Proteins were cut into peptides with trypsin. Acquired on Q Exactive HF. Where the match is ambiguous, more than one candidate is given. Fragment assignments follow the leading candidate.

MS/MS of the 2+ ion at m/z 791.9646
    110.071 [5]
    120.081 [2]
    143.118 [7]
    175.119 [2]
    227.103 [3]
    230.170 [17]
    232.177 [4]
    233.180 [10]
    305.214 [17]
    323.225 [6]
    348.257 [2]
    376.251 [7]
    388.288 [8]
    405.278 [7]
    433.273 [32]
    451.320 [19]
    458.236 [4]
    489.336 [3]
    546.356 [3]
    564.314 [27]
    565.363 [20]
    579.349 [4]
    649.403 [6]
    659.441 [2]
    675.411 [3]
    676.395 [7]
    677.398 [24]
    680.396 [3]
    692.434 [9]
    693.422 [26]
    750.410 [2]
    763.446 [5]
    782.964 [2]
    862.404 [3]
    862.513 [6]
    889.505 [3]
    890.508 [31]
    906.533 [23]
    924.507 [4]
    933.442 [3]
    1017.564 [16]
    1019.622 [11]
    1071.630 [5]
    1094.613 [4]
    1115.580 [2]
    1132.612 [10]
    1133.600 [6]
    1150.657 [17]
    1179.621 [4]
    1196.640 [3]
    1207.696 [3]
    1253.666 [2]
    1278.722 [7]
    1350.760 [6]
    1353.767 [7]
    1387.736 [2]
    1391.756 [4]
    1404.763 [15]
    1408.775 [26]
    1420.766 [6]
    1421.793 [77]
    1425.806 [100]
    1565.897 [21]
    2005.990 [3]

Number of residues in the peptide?
The peptide is 8 residues long.

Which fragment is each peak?
- 305.214: intact tag
- 405.278: a1
- 433.273: b1
- 451.320: y1
- 564.314: b2
- 565.363: y2
- 649.403: a3
- 675.411: y3-H2O
- 676.395: y3-NH3
- 677.398: b3
- 693.422: y3
- 782.964: precursor-H2O++
- 862.513: a5
- 889.505: y5-NH3
- 890.508: b5
- 906.533: y5
- 1019.622: y6
- 1115.580: b7-NH3
- 1132.612: b7
- 1150.657: y7

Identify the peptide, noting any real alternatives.
[TMTpro]-QMLNVQNK[TMTpro]
Estimated probability: 99%
Alternatives: none in contention